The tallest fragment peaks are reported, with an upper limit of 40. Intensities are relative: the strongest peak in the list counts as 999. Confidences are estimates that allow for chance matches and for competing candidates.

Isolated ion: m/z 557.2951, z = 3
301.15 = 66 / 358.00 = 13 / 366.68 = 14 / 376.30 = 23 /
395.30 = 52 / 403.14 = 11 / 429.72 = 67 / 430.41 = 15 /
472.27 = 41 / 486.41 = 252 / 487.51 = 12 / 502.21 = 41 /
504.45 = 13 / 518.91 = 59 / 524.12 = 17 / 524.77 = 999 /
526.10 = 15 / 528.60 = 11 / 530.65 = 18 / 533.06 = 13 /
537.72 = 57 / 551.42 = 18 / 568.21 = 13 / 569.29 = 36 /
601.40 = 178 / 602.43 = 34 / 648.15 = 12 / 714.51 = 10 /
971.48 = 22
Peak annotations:
301.15 → y3^2
376.30 → y1
395.30 → b5^2
429.72 → b6-H3PO4^2
486.41 → b7-H3PO4^2 or y2-H2O
502.21 → y7-H3PO4^2
524.77 → parent-H3PO4^3
569.29 → b3
601.40 → y3
602.43 → y3 iso1
971.48 → b7-H3PO4
Putative peptide: (tmt)-TTHYGS(ph)LPQK(tmt)
ID confidence: 0.99
Competing matches: none close
Calculated monoisotopic mass: 1668.8642 Da
Share of listed intensity explained: 83%
Bonds covered: 4 of 9
Source protein: Myelin basic protein (Mbp, P04370)
Measured neutral mass: 1668.863 Da

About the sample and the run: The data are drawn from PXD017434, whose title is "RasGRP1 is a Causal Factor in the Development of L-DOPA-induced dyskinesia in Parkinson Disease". Sample: Mus musculus. For digestion, trypsin was used. Note that the data were acquired on Orbitrap Fusion with CID fragmentation. Low-resolution MS/MS; allow 0.5 m/z on fragment masses.